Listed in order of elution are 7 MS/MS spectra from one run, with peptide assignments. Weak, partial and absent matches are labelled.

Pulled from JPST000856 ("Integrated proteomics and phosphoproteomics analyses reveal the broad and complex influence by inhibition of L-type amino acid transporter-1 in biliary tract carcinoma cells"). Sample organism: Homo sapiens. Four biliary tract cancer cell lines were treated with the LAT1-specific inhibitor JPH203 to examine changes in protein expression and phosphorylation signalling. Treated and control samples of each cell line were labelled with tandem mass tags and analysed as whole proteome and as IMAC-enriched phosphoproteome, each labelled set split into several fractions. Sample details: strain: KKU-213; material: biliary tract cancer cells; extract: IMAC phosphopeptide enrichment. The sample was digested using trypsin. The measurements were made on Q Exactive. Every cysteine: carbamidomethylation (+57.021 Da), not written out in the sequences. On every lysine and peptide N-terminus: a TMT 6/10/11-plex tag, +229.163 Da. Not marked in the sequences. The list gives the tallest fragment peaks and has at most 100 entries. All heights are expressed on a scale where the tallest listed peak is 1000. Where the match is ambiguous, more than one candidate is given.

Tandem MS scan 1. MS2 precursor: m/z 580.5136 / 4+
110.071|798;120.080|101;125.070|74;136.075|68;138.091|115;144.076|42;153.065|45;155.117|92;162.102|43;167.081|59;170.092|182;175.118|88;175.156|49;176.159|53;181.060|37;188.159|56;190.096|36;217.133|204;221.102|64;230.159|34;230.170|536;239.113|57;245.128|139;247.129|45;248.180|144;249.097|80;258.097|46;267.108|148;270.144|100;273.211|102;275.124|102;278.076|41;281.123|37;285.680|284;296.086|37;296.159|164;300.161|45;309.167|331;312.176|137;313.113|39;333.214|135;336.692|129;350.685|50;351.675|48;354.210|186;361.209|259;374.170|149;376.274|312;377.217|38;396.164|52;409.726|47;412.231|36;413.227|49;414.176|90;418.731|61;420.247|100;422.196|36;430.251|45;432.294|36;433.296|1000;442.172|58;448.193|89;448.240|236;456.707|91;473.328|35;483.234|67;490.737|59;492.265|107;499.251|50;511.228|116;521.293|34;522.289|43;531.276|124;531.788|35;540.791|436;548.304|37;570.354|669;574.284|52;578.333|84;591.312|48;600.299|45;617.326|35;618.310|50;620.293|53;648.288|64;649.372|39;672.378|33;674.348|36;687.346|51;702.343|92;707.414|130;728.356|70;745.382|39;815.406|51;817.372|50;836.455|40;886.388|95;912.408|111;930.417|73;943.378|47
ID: MST(+79.97)SQNS(+79.97)IPFEHHGK at M+1
Certainty: weak
Other possibilities: MSTS(+79.97)QNS(+79.97)IPFEHHGK at M+1 (very weak); MSTS(+79.97)QN(+0.98)S(+79.97)IPFEHHGK (very weak)
Taxon: Homo sapiens
Explained peaks under the best match:
  110.071 imm(H)
  120.080 imm(F)
  217.133 internal-PF-CO
  230.170 tag ion
  239.113 internal-EH-CO
  245.128 internal-PF
  247.129 internal-HH-CO
  249.097 internal-EH-H2O
  267.108 internal-EH
  275.124 internal-HH
  285.680 y3++
  333.214 a1+
  354.210 y4++
  361.209 b1+
  374.170 internal-PFE
  376.274 y1+
  396.164 internal-FEH-H2O
  409.726 y5-H2O++
  414.176 internal-FEH
  418.731 y5++
  420.247 a2+
  433.296 y2+
  448.240 b2+
  492.265 y6++
  511.228 internal-PFEH
  531.276 b3-H3PO4+
  531.788 y7-H2O++
  540.791 y7++
  570.354 y3+
  618.310 b4-H3PO4+
  648.288 internal-PFEHH
  707.414 y4+
  836.455 y5+
  943.378 b13++

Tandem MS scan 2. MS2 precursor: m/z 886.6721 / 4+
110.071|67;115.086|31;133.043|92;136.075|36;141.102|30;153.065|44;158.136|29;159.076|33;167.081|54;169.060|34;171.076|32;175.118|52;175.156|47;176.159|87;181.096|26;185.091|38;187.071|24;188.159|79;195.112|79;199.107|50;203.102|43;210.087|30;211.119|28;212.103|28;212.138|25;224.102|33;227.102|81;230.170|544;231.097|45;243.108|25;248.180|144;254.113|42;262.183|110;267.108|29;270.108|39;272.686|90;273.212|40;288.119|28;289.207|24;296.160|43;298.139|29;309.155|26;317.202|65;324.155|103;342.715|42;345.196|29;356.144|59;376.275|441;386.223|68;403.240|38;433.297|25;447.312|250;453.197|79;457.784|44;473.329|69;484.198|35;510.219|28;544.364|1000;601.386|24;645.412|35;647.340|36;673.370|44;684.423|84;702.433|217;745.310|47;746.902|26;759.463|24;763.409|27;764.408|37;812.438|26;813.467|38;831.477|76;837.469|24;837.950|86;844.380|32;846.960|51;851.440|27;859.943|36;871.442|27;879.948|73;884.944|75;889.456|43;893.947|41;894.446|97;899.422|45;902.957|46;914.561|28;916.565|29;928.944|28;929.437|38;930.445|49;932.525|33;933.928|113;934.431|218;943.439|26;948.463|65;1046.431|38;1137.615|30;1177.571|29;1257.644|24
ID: SS(+79.97)FNVSDVARPEAAGSPPEEGGCTEGTPAK at M+1
Certainty: strong
Other possibilities: none
Mods: phosphorylation on S2 | Formula: C140[13C]8H235N38[15N]2O56PS | Monoisotopic mass: 3541.6438 Da | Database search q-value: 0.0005 | Taxon: Homo sapiens
Explained peaks:
  133.043 imm(C(cam))
  159.076 internal-GT
  167.081 internal-SP-H2O
  169.060 internal-EG-H2O
  181.096 internal-TP-H2O
  185.091 internal-SP
  187.071 internal-EG
  195.112 internal-PP
  199.107 internal-TP
  203.102 internal-TE-CO
  227.102 internal-PE
  230.170 tag ion
  231.097 internal-TE
  270.108 internal-TEG-H2O
  272.686 y3++
  288.119 internal-TEG
  289.207 a1+
  298.139 internal-PEA
  317.202 b1+
  324.155 internal-PPE
  342.715 y5-H2O++
  356.144 internal-PEE
  376.275 y1+
  386.223 b2-H3PO4+
  447.312 y2+
  453.197 internal-PPEE
  484.198 b2+
  510.219 internal-PPEEG
  544.364 y3+
  645.412 y4+
  647.340 b4-H3PO4+
  684.423 y5-H2O+
  702.433 y5+
  745.310 b4+
  813.467 y6-H2O+
  831.477 y6+
  844.380 b5+
  893.947 b16-H3PO4++
  894.446 b16-H3PO4++ 13C
  899.422 b15++
  932.525 y7+
  933.928 b16-H2O++
  934.431 b16-NH3++
  948.463 b7-H3PO4+
  1046.431 b7+

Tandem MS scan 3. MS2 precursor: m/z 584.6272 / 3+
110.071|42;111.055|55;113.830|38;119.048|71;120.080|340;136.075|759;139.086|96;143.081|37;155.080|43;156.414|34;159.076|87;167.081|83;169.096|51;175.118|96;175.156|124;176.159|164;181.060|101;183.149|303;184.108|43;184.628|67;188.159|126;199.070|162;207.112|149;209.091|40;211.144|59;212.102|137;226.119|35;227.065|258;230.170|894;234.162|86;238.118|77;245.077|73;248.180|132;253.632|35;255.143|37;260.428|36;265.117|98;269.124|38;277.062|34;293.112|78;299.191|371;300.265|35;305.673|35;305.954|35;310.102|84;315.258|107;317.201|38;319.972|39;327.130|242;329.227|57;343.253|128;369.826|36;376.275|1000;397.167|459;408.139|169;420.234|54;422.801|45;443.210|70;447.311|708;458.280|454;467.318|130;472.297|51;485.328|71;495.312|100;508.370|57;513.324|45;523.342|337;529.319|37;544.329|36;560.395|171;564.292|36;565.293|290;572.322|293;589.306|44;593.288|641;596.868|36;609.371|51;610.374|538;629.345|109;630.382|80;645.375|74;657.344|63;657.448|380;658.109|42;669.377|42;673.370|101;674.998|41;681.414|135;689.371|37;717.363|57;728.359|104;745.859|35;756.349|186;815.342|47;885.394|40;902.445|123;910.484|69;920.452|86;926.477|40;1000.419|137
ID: S(+79.97)PVYEDAASFK
Certainty: very strong
Other possibilities: none
Mods: phosphorylation on S1 | Formula: C71[13C]8H121N14[15N]2O26P | Monoisotopic mass: 1750.8585 Da | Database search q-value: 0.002 | Taxon: Homo sapiens | Cleavage: one end was not made by the enzyme
Explained peaks:
  120.080 imm(F)
  136.075 imm(Y)
  230.170 tag ion
  376.275 y1+
  397.167 b1+
  408.139 internal-YED
  495.312 b3-H3PO4+
  523.342 y2+
  565.293 a3+
  593.288 b3+
  610.374 y3+
  681.414 y4+
  728.359 a4+
  756.349 b4+
  885.394 b5+
  902.445 b6-H3PO4+
  1000.419 b6+

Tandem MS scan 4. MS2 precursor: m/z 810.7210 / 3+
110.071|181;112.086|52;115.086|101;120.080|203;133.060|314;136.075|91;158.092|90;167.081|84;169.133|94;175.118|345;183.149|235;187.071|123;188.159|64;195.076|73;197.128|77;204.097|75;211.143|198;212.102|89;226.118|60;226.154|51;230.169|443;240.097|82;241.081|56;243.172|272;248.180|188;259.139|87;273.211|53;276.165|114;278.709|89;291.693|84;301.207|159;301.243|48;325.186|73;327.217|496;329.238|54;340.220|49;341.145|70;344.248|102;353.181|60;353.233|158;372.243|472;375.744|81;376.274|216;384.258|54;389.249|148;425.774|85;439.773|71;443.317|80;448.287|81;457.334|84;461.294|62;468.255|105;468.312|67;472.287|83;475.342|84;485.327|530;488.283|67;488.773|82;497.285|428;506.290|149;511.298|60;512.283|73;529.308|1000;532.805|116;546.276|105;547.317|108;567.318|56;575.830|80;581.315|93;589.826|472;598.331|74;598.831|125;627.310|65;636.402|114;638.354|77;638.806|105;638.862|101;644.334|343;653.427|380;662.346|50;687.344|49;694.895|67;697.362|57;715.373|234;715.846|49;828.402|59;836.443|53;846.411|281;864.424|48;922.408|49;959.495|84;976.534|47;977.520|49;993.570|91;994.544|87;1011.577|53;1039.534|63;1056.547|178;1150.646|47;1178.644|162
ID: VRVS(+79.97)PQDANPLMANGT(+79.97)LTR at M+1
Certainty: weak
Other possibilities: none
Explained peaks:
  112.086 imm(R-NH3)
  158.092 y1-NH3+
  175.118 y1+
  230.169 tag ion
  243.172 b2++
  259.139 y2-NH3+
  276.165 y2+
  301.243 a1+
  325.186 internal-NPL
  327.217 b4-H3PO4++
  329.238 b1+
  341.145 internal-PQD
  375.744 b5-H3PO4++
  389.249 y3+
  439.773 b6-H3PO4++
  468.312 b2-NH3+
  472.287 y4-H3PO4+
  497.285 b7-H3PO4++
  529.308 y5-H3PO4+
  532.805 b8-H3PO4++
  546.276 b7++
  589.826 b9-H3PO4++
  638.354 b10-H3PO4++
  653.427 b4-H3PO4+
  687.344 b10++
  694.895 b11-H3PO4++
  959.495 b6-NH3+
  993.570 b7-H3PO4+
  1178.644 b9-H3PO4+

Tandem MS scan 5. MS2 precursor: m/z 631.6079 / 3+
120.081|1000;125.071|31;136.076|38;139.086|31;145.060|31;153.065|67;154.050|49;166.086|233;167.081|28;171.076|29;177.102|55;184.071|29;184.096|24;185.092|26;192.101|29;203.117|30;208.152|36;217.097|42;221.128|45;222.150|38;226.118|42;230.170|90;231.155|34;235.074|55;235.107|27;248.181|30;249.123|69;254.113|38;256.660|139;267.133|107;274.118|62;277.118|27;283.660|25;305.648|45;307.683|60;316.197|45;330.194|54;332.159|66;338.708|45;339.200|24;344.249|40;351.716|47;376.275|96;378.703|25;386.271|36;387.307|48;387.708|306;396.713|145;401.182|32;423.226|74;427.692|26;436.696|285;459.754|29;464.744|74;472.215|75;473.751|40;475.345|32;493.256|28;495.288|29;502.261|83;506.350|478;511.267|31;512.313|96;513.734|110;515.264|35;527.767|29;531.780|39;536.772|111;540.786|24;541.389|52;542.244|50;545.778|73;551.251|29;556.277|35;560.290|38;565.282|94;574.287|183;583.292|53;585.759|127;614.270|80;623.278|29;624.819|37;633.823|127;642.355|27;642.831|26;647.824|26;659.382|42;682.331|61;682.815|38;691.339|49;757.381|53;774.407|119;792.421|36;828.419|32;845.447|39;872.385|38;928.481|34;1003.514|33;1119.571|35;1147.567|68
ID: RGS(+79.97)FDATGSGFSM(+15.99)TF
Certainty: very strong
Other possibilities: none
Mods: phosphorylation on S3 and oxidation on M13 | Formula: C76[13C]4H119N19[15N]O29PS | Monoisotopic mass: 1891.8015 Da | Taxon: Homo sapiens | Cleavage: one end was not made by the enzyme
Explained peaks:
  120.081 imm(F)
  145.060 internal-GS
  166.086 y1+
  217.097 internal-FS-H2O
  222.150 b2++
  230.170 tag ion
  235.074 internal-SM(+15.99)
  235.107 internal-FS
  249.123 y2-H2O+
  256.660 b3-H3PO4++
  267.133 y2+
  305.648 b3++
  330.194 b4-H3PO4++
  386.271 b1+
  387.708 b5-H3PO4++
  423.226 b6-H3PO4++
  427.692 b5-H2O++
  436.696 b5++
  472.215 b6++
  473.751 b7-H3PO4++
  502.261 b8-H3PO4++
  512.313 b3-H3PO4+
  513.734 b7-H2O++
  542.244 b8-H2O++
  545.778 b9-H3PO4++
  551.251 b8++
  574.287 b10-H3PO4++
  585.759 b9-H2O++
  614.270 b10-H2O++
  623.278 b10++
  647.824 b11-H3PO4++
  659.382 b4-H3PO4+
  691.339 b12-H3PO4++
  774.407 b5-H3PO4+
  845.447 b6-H3PO4+
  872.385 b5+
  1003.514 b8-H3PO4+
  1147.567 b10-H3PO4+

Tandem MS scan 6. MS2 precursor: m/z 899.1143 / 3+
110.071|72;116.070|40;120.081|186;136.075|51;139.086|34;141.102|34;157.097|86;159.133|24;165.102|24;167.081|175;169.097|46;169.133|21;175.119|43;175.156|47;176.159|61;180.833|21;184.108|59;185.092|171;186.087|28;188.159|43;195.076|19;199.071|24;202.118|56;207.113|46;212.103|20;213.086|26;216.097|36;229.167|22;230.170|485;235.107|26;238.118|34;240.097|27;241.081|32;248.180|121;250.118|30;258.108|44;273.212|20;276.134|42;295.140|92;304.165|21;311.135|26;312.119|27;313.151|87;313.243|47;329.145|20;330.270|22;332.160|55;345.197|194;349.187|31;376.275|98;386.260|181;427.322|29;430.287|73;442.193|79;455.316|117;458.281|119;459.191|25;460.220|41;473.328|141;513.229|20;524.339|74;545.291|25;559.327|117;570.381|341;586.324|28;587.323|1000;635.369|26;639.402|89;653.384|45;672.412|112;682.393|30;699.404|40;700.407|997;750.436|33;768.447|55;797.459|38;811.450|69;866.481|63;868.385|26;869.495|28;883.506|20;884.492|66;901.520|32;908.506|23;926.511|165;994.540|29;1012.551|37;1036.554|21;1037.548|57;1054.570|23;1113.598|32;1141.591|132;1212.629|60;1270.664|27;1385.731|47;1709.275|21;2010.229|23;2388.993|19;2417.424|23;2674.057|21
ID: DLELPSQEAPSFQGTES(+79.97)PKP
Certainty: strong
Other possibilities: none
Mods: phosphorylation on S17 | Formula: C110[13C]8H186N25[15N]2O42P | Monoisotopic mass: 2694.3195 Da | Taxon: Homo sapiens | Cleavage: one end was not made by the enzyme
Explained peaks:
  116.070 y1+
  120.081 imm(F)
  141.102 internal-AP-CO
  157.097 internal-PS-CO
  167.081 internal-PS-H2O
  169.097 internal-AP
  185.092 internal-PS
  186.087 internal-QG
  207.113 internal-SF-CO
  216.097 internal-SQ
  230.170 tag ion
  235.107 internal-SF
  240.097 internal-QE-H2O
  258.108 internal-QE
  276.134 internal-FQ
  295.140 internal-PSQ-H2O
  311.135 internal-QEA-H2O
  313.151 internal-PSQ
  329.145 internal-QEA
  332.160 internal-PSF
  345.197 b1+
  430.287 a2+
  442.193 internal-PSQE
  455.316 y2-H2O+
  458.281 b2+
  460.220 internal-PSFQ
  473.328 y2+
  513.229 internal-PSQEA
  559.327 a3+
  570.381 y3+
  587.323 b3+
  639.402 y4-H3PO4+
  672.412 a4+
  682.393 b4-H2O+
  700.407 b4+
  768.447 y5-H3PO4+
  797.459 b5+
  866.481 b6-H2O+
  869.495 y6-H3PO4+
  884.492 b6+
  926.511 y7-H3PO4+
  994.540 b7-H2O+
  1012.551 b7+
  1054.570 y8-H3PO4+
  1113.598 a8+
  1141.591 b8+
  1212.629 b9+
  1385.731 y11-H3PO4+

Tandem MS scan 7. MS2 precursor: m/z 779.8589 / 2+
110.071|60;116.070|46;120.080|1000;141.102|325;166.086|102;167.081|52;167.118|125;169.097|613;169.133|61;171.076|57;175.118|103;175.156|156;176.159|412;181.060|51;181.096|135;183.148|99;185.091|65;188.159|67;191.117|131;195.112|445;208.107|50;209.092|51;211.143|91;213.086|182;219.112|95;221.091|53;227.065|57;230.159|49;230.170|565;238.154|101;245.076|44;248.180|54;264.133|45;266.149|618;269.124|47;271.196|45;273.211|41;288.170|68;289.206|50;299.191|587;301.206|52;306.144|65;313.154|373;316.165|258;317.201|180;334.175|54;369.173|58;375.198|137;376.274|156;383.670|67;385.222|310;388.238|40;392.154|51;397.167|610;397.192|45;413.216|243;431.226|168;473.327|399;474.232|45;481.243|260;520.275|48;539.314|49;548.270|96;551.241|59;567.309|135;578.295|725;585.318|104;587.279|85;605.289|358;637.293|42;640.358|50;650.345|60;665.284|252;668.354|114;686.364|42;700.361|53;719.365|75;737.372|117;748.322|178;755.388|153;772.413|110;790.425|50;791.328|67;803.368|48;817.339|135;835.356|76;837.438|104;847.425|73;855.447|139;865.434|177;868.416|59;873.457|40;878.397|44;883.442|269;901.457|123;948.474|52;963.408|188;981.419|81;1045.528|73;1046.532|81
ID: S(+79.97)PGNTSQPPAFF
Certainty: very strong
Other possibilities: none
Mods: phosphorylation on S1 | Formula: C65[13C]4H101N15[15N]O23P | Monoisotopic mass: 1557.7068 Da | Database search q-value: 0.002 | Taxon: Homo sapiens | Cleavage: one end was not made by the enzyme
Explained peaks:
  120.080 imm(F)
  166.086 y1+
  230.170 tag ion
  266.149 internal-PPA
  269.124 internal-PGN
  313.154 y2+
  316.165 internal-PAF
  369.173 a1+
  397.167 b1+
  413.216 internal-PPAF
  481.243 y4+
  551.241 b3+
  567.309 b4-H3PO4+
  578.295 y5+
  637.293 a4+
  665.284 b4+
  668.354 b5-H3PO4+
  748.322 b5-H2O+
  755.388 b6-H3PO4+
  835.356 b6-H2O+
  883.442 b7-H3PO4+
  963.408 b7-H2O+
  981.419 b7+